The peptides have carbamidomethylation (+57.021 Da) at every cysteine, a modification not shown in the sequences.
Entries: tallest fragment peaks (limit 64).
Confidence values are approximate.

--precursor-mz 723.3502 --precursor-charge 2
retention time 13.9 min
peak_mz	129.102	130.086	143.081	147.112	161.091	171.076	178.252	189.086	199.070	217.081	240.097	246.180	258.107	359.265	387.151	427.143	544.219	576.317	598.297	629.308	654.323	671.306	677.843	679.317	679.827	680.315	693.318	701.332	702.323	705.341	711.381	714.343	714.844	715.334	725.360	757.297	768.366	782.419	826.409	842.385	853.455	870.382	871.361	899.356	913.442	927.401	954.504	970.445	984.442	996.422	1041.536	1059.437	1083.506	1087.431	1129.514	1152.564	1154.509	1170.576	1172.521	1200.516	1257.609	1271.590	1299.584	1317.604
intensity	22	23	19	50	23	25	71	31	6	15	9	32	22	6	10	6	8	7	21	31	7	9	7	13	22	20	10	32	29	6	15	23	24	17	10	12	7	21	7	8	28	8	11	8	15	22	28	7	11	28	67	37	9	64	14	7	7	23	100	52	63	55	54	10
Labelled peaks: no ion series assigned
Interpretation: no reliable match

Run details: Taxonomy: Homo sapiens. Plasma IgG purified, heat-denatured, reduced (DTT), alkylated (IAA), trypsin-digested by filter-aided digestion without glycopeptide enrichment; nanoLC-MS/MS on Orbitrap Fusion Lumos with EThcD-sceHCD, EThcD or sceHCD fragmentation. Sample details: run type: pooled QC. The protease used was trypsin. The measurements used Orbitrap Fusion Lumos as the mass spectrometer and HCD for fragmentation.